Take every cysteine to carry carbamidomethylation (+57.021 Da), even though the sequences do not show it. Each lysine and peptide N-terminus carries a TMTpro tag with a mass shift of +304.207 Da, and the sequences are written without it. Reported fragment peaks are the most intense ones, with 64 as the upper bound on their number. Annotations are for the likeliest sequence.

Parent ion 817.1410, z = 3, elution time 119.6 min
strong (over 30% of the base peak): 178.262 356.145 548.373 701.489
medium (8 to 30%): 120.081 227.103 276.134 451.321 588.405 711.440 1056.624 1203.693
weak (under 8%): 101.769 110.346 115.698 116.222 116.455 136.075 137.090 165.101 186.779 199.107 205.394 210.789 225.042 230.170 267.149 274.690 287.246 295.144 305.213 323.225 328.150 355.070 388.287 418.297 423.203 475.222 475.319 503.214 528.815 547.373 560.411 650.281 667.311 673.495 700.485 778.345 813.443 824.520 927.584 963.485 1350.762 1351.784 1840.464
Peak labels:
451.321: y1
548.373: y2
274.690: y2++
711.440: y3
824.520: y4
418.297: b1
475.319: b2
588.405: b3
701.489: b4
927.584: b6
1056.624: b7
1203.693: b8
1350.762: b9
560.411: a3
673.495: a4
199.107: PE-CO internal
227.103: PE internal
267.149: FF-CO internal
276.134: FQ internal
295.144: FF internal
356.145: PEE internal
423.203: FFQ internal
503.214: PEEF internal
650.281: PEEFF internal
778.345: PEEFFQ internal
120.081: imm F
136.075: imm Y
305.213: tag ion
Putative IDs:
1. LGLIPEEFFQFLYPK, probability 99%
Elemental formula: C109[13C]14H183N19[15N]4O28
Monoisotopic mass: 2448.3954 Da
Precursor mass error: +2.4 ppm
Share of listed intensity explained: 79%
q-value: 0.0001
From protein: ATP synthase peripheral stalk subunit b, mitochondrial (Atp5pb, Q9CQQ7)
Position in protein: 56-70
Protein's organism: Mus musculus
Observed mass: 2448.401 Da
Order not shown by the fragments: P5-E6, Q10-F11

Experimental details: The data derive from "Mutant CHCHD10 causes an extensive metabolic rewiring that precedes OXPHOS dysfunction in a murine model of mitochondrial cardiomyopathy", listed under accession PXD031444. Source organism: Mus musculus. Sample conditions: material: heart. Digestion protease: trypsin. Peptides were fragmented with HCD and the spectra were recorded on Orbitrap Fusion Lumos.